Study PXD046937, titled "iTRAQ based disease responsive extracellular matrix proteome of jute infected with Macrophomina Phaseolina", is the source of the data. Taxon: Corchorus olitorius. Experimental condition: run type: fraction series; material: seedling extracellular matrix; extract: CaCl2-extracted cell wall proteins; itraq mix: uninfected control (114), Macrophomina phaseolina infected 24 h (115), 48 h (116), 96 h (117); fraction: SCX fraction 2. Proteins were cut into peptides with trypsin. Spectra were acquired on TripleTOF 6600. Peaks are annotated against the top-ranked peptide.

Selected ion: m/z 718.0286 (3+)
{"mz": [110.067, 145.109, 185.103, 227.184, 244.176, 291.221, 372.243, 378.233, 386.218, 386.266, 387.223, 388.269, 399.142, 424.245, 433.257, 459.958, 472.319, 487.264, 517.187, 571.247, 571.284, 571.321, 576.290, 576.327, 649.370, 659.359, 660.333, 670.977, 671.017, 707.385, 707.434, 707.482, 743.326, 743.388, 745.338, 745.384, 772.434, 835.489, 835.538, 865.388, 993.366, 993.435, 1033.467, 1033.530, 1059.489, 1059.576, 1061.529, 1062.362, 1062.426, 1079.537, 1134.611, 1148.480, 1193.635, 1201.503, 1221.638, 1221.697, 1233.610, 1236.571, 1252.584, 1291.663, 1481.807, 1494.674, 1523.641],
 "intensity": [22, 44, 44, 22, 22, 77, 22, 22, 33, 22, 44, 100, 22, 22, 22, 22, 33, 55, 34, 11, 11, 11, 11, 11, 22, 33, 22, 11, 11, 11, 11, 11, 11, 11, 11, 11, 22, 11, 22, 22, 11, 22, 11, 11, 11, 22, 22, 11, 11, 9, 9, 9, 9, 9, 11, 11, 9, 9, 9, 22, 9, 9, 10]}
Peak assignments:
145.109: whole tag
244.176: b1
372.243: b2
388.269: y2
487.264: b3
571.284: b4-NH3
576.290: y9++
659.359: b5
707.385: y5
772.434: b6
1193.635: a10
1221.638: b10
1252.584: y10
Best hit: (+144.10)-VQDTALQTYGHSGFDPK(+144.10)
Reliability: very likely
PTMs: an iTRAQ 4-plex tag on the N-terminus and an iTRAQ 4-plex tag on K17 | Error: -9.3 ppm | Backbone bonds with an ion: 10 of 16 | Taxon: Corchorus olitorius